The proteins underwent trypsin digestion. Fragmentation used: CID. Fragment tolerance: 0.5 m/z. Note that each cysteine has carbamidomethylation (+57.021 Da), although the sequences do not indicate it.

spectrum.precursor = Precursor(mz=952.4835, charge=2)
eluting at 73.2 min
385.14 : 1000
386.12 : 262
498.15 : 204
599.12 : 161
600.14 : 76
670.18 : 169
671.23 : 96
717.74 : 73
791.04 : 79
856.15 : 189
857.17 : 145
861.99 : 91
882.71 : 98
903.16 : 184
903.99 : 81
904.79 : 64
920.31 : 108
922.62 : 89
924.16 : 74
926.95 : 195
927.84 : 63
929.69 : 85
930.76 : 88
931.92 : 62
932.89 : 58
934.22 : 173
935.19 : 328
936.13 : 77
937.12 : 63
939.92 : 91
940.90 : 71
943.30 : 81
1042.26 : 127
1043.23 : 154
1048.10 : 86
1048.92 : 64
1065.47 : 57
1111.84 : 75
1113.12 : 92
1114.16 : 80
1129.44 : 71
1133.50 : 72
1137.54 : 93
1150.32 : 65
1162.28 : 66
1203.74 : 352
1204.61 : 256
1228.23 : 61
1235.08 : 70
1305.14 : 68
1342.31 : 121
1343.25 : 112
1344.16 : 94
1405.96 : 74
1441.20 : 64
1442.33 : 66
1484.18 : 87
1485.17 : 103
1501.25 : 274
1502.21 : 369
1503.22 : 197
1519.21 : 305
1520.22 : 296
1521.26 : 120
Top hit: FSVEVNDAGEWATIPLR
Confidence: confident, 99%
Modified residues: none; Formula: C86H130N22O27; Calculated mass: 1902.9476 Da; Matched intensity: 43%; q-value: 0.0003; Precursor neutral mass: 1902.952 Da
Fragment matches:
- 385.14: y3
- 498.15: y4
- 599.12: y5
- 670.18: y6
- 856.15: y7
- 1042.26: y9
- 1113.12: y10
- 1228.23: y11
- 1342.31: y12
- 791.04: b7
- 861.99: b8
- 1048.10: b10
- 1305.14: b12
- 1519.21: b14
- 943.30: prec-H2O(2+)
- 386.12: y3 M+1
- 600.14: y5 M+1
- 671.23: y6 M+1
- 1048.92: b10 M+1
- 1114.16: y10 M+1
- 1343.25: y12 M+1
- 1520.22: b14 M+1